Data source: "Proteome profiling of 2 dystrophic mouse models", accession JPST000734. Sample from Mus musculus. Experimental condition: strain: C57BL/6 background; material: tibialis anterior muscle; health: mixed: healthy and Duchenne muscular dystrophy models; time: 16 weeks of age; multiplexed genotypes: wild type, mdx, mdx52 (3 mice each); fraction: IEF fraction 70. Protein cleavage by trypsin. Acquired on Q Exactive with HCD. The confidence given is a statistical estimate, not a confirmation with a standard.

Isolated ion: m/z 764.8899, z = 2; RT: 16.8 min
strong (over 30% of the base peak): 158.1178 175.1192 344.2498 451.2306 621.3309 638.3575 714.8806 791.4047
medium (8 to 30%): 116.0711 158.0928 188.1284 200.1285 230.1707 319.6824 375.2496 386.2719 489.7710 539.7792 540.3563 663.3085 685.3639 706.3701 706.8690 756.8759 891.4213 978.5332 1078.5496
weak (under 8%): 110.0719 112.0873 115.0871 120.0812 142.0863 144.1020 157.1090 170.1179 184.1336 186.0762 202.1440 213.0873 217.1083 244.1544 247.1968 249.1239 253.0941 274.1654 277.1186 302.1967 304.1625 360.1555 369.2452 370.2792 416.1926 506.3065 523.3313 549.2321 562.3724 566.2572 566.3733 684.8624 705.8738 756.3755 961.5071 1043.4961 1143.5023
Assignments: 175.1192 is y1, 304.1625 is y2, 451.2306 is y3, 566.2572 is y4, 663.3085 is y5, 891.4213 is y6, 1143.5023 is y8, 386.2719 is b1, 523.3313 is b2, 638.3575 is b3, 1078.5496 is b6, 539.7792 is b6++, 157.1090 is y1-H2O, 158.0928 is y1-NH3, 549.2321 is y4-NH3, 506.3065 is b2-NH3, 621.3309 is b3-NH3, 756.3755 is precursor-NH3++, 213.0873 is internal PD, 249.1239 is internal FE-CO, 253.0941 is internal HD, 277.1186 is internal FE, 360.1555 is internal PDF, 110.0719 is Imm-H, 112.0873 is Imm-R-NH3, 120.0812 is Imm-F, 230.1707 is intact tag, 756.8759 is precursor-NH3++ 13C
Call: [TMT6plex]-RHDK[Succinyl]PDFER (90%)
Formula: C63[13C]4H102N19[15N]O21
Theoretical neutral mass: 1527.7633 Da
Protein match: Titin (Ttn, A2ASS6)
Position in protein: 17124-17132
Species: Mus musculus
Neutral mass: 1527.765 Da